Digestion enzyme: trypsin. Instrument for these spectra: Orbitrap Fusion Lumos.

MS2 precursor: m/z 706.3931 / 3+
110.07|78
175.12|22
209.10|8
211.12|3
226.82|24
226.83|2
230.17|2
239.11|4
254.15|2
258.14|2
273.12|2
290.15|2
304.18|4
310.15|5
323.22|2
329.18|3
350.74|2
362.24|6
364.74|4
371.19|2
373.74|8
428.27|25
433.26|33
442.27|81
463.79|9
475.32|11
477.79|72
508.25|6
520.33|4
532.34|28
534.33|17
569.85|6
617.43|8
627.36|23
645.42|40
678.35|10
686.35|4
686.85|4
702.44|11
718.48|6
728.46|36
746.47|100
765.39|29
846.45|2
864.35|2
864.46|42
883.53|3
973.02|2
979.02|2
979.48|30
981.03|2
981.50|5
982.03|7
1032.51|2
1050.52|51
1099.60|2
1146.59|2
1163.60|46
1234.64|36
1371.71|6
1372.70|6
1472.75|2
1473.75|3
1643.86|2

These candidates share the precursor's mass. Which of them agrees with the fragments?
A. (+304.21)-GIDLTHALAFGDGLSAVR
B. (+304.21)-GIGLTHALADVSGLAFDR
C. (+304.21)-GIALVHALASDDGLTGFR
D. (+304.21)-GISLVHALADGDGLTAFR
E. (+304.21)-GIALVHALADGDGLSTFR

It's B: (+304.21)-GIGLTHALADVSGLAFDR. b and y ions that find a matching peak: 3 for A, 24 for B, 4 for C, 4 for D and 3 for E.

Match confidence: 99%
Ion assignments: {"110.07": "H immonium", "175.12": "y1+", "209.10": "int(HA)", "211.12": "int(TH-CO)", "239.11": "int(TH)", "258.14": "int(SGL)", "273.12": "y2-NH3+", "290.15": "y2+", "310.15": "int(THA)", "329.18": "int(SGLA)", "362.24": "b1+", "371.19": "int(ALAD)", "433.26": "b6-H2O++", "442.27": "b6++", "475.32": "b2+", "477.79": "b7++", "508.25": "y4+", "532.34": "b3+", "534.33": "b8++", "569.85": "b9++", "617.43": "a4+", "627.36": "b10++", "645.42": "b4+", "678.35": "y6+", "686.35": "y13++", "686.85": "y13++ iso1", "718.48": "a5+", "728.46": "b5-H2O+", "746.47": "b5+", "765.39": "y7+", "846.45": "y8-H2O+", "864.46": "y8+", "883.53": "b6+", "979.48": "y9+", "1032.51": "y10-H2O+", "1050.52": "y10+", "1163.60": "y11+", "1234.64": "y12+", "1371.71": "y13+", "1372.70": "y13+ iso1", "1472.75": "y14+", "1473.75": "y14+ iso1"}